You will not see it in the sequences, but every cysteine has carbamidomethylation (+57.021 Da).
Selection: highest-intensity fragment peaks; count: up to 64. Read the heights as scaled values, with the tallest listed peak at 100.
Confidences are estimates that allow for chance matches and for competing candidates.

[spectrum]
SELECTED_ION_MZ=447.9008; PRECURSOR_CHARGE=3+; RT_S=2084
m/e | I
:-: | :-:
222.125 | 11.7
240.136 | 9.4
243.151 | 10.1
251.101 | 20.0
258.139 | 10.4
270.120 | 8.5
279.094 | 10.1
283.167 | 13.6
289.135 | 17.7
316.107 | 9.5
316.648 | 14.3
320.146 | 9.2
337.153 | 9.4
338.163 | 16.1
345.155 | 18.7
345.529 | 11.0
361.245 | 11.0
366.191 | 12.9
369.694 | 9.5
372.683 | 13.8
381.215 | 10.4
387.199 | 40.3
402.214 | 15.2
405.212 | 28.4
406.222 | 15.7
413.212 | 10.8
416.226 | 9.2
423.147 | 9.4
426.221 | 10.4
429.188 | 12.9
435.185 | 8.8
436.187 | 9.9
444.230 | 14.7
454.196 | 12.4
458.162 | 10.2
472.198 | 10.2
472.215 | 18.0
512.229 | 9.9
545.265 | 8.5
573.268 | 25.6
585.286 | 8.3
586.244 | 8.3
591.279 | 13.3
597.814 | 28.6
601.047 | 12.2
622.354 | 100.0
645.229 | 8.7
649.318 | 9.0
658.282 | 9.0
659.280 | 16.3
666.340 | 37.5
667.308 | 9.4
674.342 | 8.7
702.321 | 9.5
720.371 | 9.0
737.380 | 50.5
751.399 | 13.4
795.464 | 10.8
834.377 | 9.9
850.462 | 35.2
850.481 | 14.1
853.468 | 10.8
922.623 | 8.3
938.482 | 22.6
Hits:
1. FKEWEGGFTIK - 0.99
Modified residues: none | Molecular formula: C65H92N14O17 | Precursor mass error: +3.0 ppm | Share of listed intensity explained: 28% | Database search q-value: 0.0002 | Protein: Membrane alanine aminopeptidase (CCNA_01202, A0A0H3C5Y0)
Fragment ions: 622.354 is y6, 387.199 is b3-H2O, 597.814 is y10²⁺, 405.212 is b3, 573.268 is internal KEWE, 283.167 is y5²⁺, 751.399 is y7, 361.245 is y3, 834.377 is b7, 702.321 is b5-H2O

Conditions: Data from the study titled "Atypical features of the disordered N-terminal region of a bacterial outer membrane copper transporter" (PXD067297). In terms of species, the sample is from Caulobacter vibrioides NA1000. The sample: strain: NA1000; medium: PYE. The proteins underwent trypsin digestion. Run on timsTOF Pro.